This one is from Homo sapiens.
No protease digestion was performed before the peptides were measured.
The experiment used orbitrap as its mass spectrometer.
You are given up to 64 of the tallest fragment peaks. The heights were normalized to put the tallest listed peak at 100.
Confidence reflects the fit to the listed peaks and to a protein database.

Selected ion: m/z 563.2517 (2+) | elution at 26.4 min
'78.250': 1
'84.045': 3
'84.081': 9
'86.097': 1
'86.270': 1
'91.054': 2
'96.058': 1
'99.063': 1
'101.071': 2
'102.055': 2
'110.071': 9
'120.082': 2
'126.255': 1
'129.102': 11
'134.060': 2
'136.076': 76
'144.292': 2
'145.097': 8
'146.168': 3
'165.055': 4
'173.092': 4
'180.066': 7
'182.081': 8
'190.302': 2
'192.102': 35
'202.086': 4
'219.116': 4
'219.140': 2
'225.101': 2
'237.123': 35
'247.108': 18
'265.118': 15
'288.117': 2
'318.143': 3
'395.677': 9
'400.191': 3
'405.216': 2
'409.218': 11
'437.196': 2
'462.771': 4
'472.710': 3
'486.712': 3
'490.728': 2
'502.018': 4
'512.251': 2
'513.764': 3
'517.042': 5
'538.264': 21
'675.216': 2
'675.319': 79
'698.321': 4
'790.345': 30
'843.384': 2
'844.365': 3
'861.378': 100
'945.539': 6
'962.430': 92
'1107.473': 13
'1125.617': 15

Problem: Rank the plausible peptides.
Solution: {"YTADHERAY": "99%"}

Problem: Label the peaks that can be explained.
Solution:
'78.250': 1 [?]
'84.045': 3 [immonium E-H2O]
'84.081': 9 [?]
'86.097': 1 [?]
'86.270': 1 [?]
'91.054': 2 [?]
'96.058': 1 [?]
'99.063': 1 [?]
'101.071': 2 [?]
'102.055': 2 [immonium E]
'110.071': 9 [immonium H]
'120.082': 2 [?]
'126.255': 1 [?]
'129.102': 11 [?]
'134.060': 2 [?]
'136.076': 76 [immonium Y]
'144.292': 2 [?]
'145.097': 8 [internal TA-CO]
'146.168': 3 [?]
'165.055': 4 [?]
'173.092': 4 [internal TA]
'180.066': 7 [?]
'182.081': 8 [y1]
'190.302': 2 [?]
'192.102': 35 [?]
'202.086': 4 [?]
'219.116': 4 [?]
'219.140': 2 [?]
'225.101': 2 [?]
'237.123': 35 [a2]
'247.108': 18 [b2-H2O]
'265.118': 15 [b2]
'288.117': 2 [internal TAD]
'318.143': 3 [b3-H2O]
'395.677': 9 [y6++]
'400.191': 3 [?]
'405.216': 2 [?]
'409.218': 11 [y3]
'437.196': 2 [b7++]
'462.771': 4 [?]
'472.710': 3 [b8++]
'486.712': 3 [?]
'490.728': 2 [?]
'502.018': 4 [?]
'512.251': 2 [?]
'513.764': 3 [?]
'517.042': 5 [?]
'538.264': 21 [y4]
'675.216': 2 [?]
'675.319': 79 [y5]
'698.321': 4 [?]
'790.345': 30 [y6]
'843.384': 2 [?]
'844.365': 3 [y7-NH3]
'861.378': 100 [y7]
'945.539': 6 [?]
'962.430': 92 [y8]
'1107.473': 13 [?]
'1125.617': 15 [?]